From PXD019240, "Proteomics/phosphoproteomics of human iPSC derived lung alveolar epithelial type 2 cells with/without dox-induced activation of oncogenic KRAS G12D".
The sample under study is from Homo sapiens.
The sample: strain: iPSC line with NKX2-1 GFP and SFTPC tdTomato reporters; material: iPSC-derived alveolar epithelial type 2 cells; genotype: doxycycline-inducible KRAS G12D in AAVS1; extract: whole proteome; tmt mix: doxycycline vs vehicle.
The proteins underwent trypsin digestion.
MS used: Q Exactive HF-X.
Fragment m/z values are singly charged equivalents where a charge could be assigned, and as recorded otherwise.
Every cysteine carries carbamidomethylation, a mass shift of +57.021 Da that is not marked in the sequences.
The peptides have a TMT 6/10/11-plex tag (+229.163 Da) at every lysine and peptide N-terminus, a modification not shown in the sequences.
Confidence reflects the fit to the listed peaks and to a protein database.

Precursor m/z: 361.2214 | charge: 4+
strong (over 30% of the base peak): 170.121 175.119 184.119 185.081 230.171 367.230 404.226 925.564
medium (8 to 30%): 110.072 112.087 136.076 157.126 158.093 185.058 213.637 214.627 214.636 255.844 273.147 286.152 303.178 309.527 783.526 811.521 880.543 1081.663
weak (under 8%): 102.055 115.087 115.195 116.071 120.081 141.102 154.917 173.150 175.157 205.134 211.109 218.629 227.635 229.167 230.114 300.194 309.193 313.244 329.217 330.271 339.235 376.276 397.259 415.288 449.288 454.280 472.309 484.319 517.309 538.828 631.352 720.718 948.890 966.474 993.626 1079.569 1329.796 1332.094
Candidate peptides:
1) HSKNITQR - confident, 99%
Mods: only the fixed ones | Error: -0.1 ppm | Bonds covered: 7 of 7 | Measured neutral mass: 1440.856 Da
Annotated peaks:
ion	m/z
y1	175.12
y2	303.18
y3	404.23
y4	517.31
y5	631.35
b1	367.23
b1²⁺	184.12
b2²⁺	227.64
b3	811.52
b4	925.56
b4³⁺	309.19
y1-NH3	158.09
y2-NH3	286.15
b2-H2O²⁺	218.63
b3-H2O²⁺	397.26
b4-H2O²⁺	454.28
a1	339.24
a3	783.53
internal TQ	230.11
internal KN	472.31
imm. H	110.07
imm. R-NH3	112.09
intact tag	230.17
b4³⁺ isotope	309.53